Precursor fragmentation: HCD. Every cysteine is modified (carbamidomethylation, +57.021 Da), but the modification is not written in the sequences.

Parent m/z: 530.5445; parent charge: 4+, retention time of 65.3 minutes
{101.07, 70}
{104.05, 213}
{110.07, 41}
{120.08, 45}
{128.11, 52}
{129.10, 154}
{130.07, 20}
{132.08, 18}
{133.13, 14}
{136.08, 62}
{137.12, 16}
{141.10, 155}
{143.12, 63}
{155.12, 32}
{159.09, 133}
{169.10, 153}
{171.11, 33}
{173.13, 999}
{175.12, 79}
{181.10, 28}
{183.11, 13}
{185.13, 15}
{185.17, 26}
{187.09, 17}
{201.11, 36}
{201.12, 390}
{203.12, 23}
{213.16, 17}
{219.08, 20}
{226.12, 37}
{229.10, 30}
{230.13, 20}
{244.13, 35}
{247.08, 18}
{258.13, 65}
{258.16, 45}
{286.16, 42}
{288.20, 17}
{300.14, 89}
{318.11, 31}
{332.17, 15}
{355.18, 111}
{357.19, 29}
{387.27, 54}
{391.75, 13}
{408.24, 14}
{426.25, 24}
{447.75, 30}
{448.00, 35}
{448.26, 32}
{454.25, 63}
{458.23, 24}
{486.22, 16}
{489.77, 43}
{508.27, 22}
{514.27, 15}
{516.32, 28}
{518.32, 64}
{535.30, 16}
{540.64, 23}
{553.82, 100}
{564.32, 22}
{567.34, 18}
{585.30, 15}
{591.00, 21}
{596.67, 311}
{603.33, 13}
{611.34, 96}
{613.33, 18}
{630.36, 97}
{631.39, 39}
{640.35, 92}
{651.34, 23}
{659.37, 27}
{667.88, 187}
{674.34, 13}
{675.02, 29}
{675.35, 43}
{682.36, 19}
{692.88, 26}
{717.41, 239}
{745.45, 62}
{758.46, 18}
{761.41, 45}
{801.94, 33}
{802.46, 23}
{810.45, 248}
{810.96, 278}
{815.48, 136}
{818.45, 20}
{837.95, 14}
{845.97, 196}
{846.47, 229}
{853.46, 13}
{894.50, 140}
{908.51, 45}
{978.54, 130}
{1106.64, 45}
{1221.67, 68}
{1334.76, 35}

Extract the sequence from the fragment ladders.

The precursor sits at m/z 530.5445 with charge 4+, so the neutral mass is 2118.149 Da.

Series: y; read from: C-terminus; start: water plus a proton (19.018):
y1 175.12: +156.10 = R
y2 288.20: +113.08 = L/I
y3 387.27: +99.07 = V
y4 516.32: +129.05 = E
y5 630.36: +114.04 = N
y6 758.46: +128.10 = K
y7 815.48: +57.02 = G
y8 978.54: +163.06 = Y
y9 1106.64: +128.10 = K
y10 1221.67: +115.03 = D
y11 1334.76: +113.09 = L/I
MH+ exceeds the last y ion by 784.40, corresponding to residues left unassigned

b series | from N-terminus | start H+ (1.007):
b2 201.12: +200.11 = a gap, perhaps L/I + S, or T + V
b3 332.17: +131.05 = M

Across the two ladders, b 332.17 to the complement of y 1334.76: 453.23 = residues left unassigned

What the steps support is [200.11]M[453.23]LDKYGKNEVLR; they leave the rest open. L stands for leucine or isoleucine, which have the same mass.

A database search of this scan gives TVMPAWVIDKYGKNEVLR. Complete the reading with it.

200.11 = TV (calculated 200.116)
453.23 = PAWV (calculated 453.238)
The peptide's calculated mass is 2118.130 Da.

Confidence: 99%
Ion assignments: 104.05 [imm. M] | 136.08 [imm. Y] | 141.10 [internal PA-CO] | 159.09 [imm. W] | 169.10 [internal PA] | 173.13 [a(2)] | 175.12 [y(1)] | 183.11 [b(2)-H2O] | 185.17 [internal VI-CO] | 201.11 [internal MP-CO] | 201.12 [b(2)] | 213.16 [internal VI] | 229.10 [internal MP] | 230.13 [internal AW-CO] | 244.13 [internal DK] | 258.13 [internal AW] | 258.16 [internal WV-CO] | 286.16 [internal WV] | 288.20 [y(2)] | 300.14 [internal MPA] | 332.17 [b(3)] | 355.18 [internal PAW] | 387.27 [y(3)] | 408.24 [y(7)++] | 447.75 [y(15)++++] | 448.00 [y(15)++++ 13C] | 448.26 [y(15)++++ 13C2] | 454.25 [internal PAWV] | 486.22 [internal MPAW] | 489.77 [y(8)++] | 516.32 [y(4)] | 540.64 [y(13)+++] | 553.82 [y(9)++] | 564.32 [y(14)+++] | 567.34 [internal PAWVI] | 596.67 [y(15)+++] | 611.34 [y(10)++] | 613.33 [y(5)-NH3] | 630.36 [y(5)] | 640.35 [y(16)+++] | 659.37 [y(11)-NH3++] | 667.88 [y(11)++] | 682.36 [internal PAWVID] | 717.41 [y(12)++] | 758.46 [y(6)] | 801.94 [y(13)-NH3++] | 810.45 [y(13)++] | 810.96 [y(13)++ 13C] | 815.48 [y(7)] | 845.97 [y(14)++] | 846.47 [y(14)++ 13C] | 894.50 [y(15)++] | 978.54 [y(8)] | 1106.64 [y(9)] | 1221.67 [y(10)] | 1334.76 [y(11)]